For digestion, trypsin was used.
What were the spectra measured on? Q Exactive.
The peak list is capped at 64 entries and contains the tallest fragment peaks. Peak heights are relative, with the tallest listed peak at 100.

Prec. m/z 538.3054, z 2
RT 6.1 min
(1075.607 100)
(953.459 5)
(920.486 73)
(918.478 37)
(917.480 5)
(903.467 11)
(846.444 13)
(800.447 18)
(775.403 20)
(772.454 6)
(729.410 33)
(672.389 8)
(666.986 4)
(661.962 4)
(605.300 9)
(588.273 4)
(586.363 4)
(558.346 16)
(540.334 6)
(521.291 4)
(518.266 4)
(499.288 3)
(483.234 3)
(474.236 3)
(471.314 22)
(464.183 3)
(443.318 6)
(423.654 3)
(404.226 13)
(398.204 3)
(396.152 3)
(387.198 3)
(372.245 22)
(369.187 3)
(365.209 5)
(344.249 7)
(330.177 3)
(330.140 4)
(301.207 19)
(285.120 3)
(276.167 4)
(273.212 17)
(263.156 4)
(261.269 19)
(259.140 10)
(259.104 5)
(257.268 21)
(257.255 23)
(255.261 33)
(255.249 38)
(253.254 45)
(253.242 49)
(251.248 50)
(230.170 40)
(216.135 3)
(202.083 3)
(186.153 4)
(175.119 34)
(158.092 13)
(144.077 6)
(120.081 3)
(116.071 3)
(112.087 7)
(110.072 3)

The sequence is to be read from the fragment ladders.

Precursor: m/z 538.3054; charge: 2+; neutral mass: 1074.596 Da.

y series (read from the C-terminus; start 19.018, water plus a proton):
y1 175.119: +156.101 = R
y2 276.167: +101.048 = T
y(n) 404.226: +128.059 = possibly Q, or A + G (order not shown)
y(n) 518.266: +114.040 = N
y(n) 605.300: +87.034 = S
y(n) 775.403: +170.103 = possibly A + V, or G + L/I (order not shown)
Step from the last y ion to MH+: 300.20 = A with the terminal +229.16

b-ion ladder, read starting at the N-terminus, from a single proton (1.007):
b1 301.207: +300.200 = A with the terminal +229.16
b2 372.245: +71.038 = A
b3 471.314: +99.069 = V
b4 558.346: +87.032 = S
b5 672.389: +114.043 = N
b6 729.410: +57.021 = G
b7 800.447: +71.037 = A
Taking water and the last b ion from MH+ leaves 257.15 = possibly R + T (order not shown)

The peptide assignment is (tmt)-AAVSNGATR, for which the calculated mass is 1074.598 Da.

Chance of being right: 99%
Labelled peaks:
immonium R-NH3	112.087
y1-NH3	158.092
y1	175.119
cleaved tag	230.170
int. SNG	259.104
y2-NH3	259.140
a1	273.212
y2	276.167
b1	301.207
int. SNGA	330.140
y3-NH3	330.177
a2	344.249
b2	372.245
y4-NH3	387.198
y4	404.226
a3	443.318
b3	471.314
y5	518.266
b4-H2O	540.334
b4	558.346
y6-NH3	588.273
y6	605.300
b5	672.389
b6	729.410
a7	772.454
y8	775.403
b7	800.447
precursor	1075.607